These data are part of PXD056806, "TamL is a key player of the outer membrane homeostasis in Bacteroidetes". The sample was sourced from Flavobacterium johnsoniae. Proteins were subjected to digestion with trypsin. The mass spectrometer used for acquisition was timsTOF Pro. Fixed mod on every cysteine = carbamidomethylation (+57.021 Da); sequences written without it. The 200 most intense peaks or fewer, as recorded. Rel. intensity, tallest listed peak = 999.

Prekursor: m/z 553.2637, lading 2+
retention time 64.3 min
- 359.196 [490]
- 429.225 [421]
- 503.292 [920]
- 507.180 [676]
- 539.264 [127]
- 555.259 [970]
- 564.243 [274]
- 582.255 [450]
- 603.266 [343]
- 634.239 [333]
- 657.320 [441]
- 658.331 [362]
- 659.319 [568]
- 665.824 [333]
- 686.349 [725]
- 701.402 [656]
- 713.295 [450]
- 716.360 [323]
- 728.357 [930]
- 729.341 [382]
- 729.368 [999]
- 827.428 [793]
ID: DYVAFFSEK
ID confidence: 90%
Other contenders: none
Modified residues: none
Molecular formula: C53H72N10O16
Calculated mass: 1104.5128 Da
Mass error: +0.1 ppm
Explained intensity: 18%
Bonds covered: 3 of 8
From protein: Pimeloyl-ACP methyl ester carboxylesterase (SAMN05444388_109123, A0A1M5S4V0)
Taxon: Flavobacterium johnsoniae
Observed mass: 1104.513 Da
Fragment annotation: 657.320 -> y5+, 728.357 -> y6+, 827.428 -> y7+